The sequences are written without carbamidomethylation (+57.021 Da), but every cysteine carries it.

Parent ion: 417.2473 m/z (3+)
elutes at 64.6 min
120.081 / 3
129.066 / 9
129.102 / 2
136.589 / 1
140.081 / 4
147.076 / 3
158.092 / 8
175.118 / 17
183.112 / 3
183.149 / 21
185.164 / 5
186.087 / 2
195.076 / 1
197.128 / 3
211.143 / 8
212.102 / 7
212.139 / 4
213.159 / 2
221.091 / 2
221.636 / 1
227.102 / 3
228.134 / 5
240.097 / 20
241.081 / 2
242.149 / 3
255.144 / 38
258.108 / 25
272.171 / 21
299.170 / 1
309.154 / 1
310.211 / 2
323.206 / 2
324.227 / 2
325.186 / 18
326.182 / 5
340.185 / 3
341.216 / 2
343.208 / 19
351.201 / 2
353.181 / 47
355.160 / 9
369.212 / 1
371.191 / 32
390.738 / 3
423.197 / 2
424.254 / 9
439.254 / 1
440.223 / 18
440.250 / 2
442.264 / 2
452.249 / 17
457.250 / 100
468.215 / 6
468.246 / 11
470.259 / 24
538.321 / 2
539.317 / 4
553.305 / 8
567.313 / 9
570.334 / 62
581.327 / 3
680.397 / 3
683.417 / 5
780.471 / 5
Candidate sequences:
  EQIVPILNAPR	very strong, 99%
Precursor error: +0.8 ppm
Explained intensity: 83%
Bonds covered: 9 of 10
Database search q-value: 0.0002
Protein match: Dolichyl-diphosphooligosaccharide--protein glycosyltransferase subunit WBP1 (WBP1, P33767)
Interpreted peaks: 136.589 (y(2)²⁺), 158.092 (y(1)-NH3), 175.118 (y(1)), 183.149 (PI-CO internal), 185.164 (IV-CO internal), 186.087 (NA internal), 197.128 (VP internal), 211.143 (PI internal), 213.159 (IV internal), 228.134 (LN internal), 240.097 (b(2)-H2O), 241.081 (b(2)-NH3), 242.149 (QI internal), 255.144 (y(2)-NH3), 258.108 (b(2)), 272.171 (y(2)), 299.170 (LNA internal), 310.211 (IVP internal), 324.227 (PIL internal), 326.182 (y(3)-NH3), 341.216 (QIV internal), 343.208 (y(3)), 353.181 (b(3)-H2O), 371.191 (b(3)), 390.738 (y(7)²⁺), 440.223 (y(4)-NH3), 442.264 (a(4)), 452.249 (b(4)-H2O), 457.250 (y(4)), 470.259 (b(4)), 539.317 (a(5)), 553.305 (y(5)-NH3), 567.313 (b(5)), 570.334 (y(5)), 680.397 (b(6)), 683.417 (y(6)), 780.471 (y(7))

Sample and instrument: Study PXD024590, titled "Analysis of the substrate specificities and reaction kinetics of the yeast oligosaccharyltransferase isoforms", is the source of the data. The sample derives from Saccharomyces cerevisiae. Conditions of this sample: strain: BY4742 derivative; material: purified oligosaccharyltransferase complex; genotype: OST3 complex only (ost6 deletion, OST3 overexpression, OST4-1D4 tag); extract: tryptic peptides, EndoH deglycosylated. Digestion enzyme: trypsin. Fragmentation was carried out by HCD, with Q Exactive as the instrument.